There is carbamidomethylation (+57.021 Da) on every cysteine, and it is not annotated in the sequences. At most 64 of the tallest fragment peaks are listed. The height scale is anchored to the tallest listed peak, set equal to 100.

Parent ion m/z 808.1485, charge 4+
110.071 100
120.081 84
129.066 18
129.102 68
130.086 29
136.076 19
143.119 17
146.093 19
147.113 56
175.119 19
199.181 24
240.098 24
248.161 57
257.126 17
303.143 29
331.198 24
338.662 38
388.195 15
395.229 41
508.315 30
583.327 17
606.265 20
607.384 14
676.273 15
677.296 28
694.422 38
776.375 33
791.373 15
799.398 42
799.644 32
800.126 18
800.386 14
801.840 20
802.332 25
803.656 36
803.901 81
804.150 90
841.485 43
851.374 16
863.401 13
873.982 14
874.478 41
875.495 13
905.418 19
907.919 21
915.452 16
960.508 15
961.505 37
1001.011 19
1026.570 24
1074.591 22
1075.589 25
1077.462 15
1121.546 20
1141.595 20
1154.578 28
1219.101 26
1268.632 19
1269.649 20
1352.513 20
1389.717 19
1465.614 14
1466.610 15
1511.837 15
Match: QQTQHAVEGDCDIHVLKQ(+0.98)DGQFSVLFTK
Posterior probability: 30%
Other contenders: QQTQHAVEGDCDIHVLKQDGQFSVLFTK as its M+1 isotope 25%; QQTQ(+0.98)HAVEGDCDIHVLKQDGQFSVLFTK 10%; something else 35%
Measured neutral mass: 3228.565 Da
Annotated peaks for the first candidate:
  110.07 immonium H
  120.08 immonium F
  129.10 y1-H2O+
  130.09 y1-NH3+
  147.11 y1+
  240.10 b2-NH3+
  248.16 y2+
  257.13 b2+
  303.14 b5-H2O++
  338.66 b6-H2O++
  388.20 b7-H2O++
  395.23 y3+
  508.32 y4+
  583.33 y15+++
  606.27 b5-NH3+
  607.38 y5+
  676.27 b12-H2O++
  677.30 b6-NH3+
  694.42 y6+
  776.38 b7-NH3+
  801.84 b14-NH3++
  803.66 precursor-H2O++++
  803.90 precursor-NH3++++
  804.15 precursor-NH3++++ iso1
  841.49 y7+
  851.37 b15-NH3++
  874.48 y15++
  905.42 b8-NH3+
  907.92 b16-NH3++
  915.45 y24+++
  1026.57 y9+
  1077.46 b10-NH3+
  1141.60 y10+
  1154.58 y20++
  1219.10 y21++
  1268.63 y22++
  1352.51 b12-NH3+
  1465.61 b13-NH3+
  1466.61 b13-NH3+ iso1
  1511.84 y13+

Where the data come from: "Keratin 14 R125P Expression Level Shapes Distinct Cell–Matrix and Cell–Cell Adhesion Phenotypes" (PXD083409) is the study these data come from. The material is from Homo sapiens. Recorded for this sample: material: integrin adhesion complexes from keratinocytes; time: 72 h culture; extract: DTBP-crosslinked integrin adhesion complex isolation, in-gel trypsin digestion. Peptides were generated by digestion with trypsin. The mass spectrometer was Q Exactive HF.